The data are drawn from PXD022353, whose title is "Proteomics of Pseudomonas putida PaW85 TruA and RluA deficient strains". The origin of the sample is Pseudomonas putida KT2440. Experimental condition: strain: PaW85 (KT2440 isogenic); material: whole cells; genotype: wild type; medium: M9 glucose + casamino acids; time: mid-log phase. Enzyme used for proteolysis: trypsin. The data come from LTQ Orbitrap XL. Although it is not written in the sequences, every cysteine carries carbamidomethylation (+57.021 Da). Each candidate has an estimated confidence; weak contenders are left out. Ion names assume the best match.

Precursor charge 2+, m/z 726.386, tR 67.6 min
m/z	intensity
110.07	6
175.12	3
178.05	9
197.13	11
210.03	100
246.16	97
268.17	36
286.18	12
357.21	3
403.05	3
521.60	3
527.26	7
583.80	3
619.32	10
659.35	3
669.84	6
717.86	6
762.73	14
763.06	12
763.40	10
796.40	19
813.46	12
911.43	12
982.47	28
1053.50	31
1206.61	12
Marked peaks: y1 175.12 | y2 246.16 | y6 659.35 | y7 796.40 | y8 911.43 | y9 982.47 | y10 1053.50 | y10^2 527.26 | y11^2 583.80 | y12^2 619.32 | y13^2 669.84 | b3 286.18 | b12 1206.61 | b2-H2O 197.13 | b3-H2O 268.17 | internal TALA 357.21 | immonium H 110.07
Matches:
#1 LTALAADHQAVDAR - 99%
Mods: none; Chemical formula: C61H102N20O21; Theoretical neutral mass: 1450.7528 Da; Protein's organism: Pseudomonas putida